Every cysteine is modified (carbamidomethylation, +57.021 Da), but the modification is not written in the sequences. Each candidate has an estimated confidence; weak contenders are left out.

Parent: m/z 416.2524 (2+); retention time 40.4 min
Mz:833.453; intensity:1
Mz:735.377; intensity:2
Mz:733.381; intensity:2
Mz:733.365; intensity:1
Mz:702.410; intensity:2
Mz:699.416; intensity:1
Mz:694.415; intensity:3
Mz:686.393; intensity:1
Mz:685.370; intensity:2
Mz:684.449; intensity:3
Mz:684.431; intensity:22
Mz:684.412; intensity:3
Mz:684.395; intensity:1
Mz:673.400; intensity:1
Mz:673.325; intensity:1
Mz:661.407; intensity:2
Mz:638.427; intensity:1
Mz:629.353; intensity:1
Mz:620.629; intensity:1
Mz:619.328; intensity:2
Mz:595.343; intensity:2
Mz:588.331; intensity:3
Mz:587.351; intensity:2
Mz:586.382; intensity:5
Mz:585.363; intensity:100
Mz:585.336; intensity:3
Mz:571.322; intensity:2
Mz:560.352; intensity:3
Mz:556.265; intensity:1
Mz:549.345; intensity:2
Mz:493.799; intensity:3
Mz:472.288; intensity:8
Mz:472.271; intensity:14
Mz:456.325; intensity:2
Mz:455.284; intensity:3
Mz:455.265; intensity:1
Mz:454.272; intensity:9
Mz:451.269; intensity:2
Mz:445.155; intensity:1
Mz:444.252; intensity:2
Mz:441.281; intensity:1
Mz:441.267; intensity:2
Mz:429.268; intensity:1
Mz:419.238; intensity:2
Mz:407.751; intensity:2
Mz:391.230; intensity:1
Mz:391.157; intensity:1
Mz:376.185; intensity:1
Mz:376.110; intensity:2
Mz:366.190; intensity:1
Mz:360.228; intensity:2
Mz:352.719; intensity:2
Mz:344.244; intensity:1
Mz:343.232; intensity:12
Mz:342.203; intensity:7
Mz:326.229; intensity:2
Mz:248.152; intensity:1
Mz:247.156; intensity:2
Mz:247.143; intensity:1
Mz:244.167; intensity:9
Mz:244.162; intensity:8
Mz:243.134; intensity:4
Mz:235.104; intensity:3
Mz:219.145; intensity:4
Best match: FVLEVPK
Match probability: 0.99
PTMs: none | Molecular formula: C41H66N8O10 | Intensity explained: 64% | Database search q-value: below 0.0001 | Observed mass: 830.490 Da | Residues whose order the peaks leave open: P6-K7
Assignments:
a2+	219.145
int(LE)	243.134
y2+	244.167
b2+	247.143
int(VLE)	342.203
y3+	343.232
b3+	360.228
int(VLEV)	441.267
y4-H2O+	454.272
y4+	472.271
y5+	585.363
b5+	588.331
y6+	684.431

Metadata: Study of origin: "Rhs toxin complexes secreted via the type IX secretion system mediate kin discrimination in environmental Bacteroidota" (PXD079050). The sample derives from Chryseobacterium nematophagum. The sample: material: culture supernatant (secreted proteins); time: overnight culture; extract: TCA precipitation. Proteolysis: trypsin. Mass spectrometer: timsTOF HT.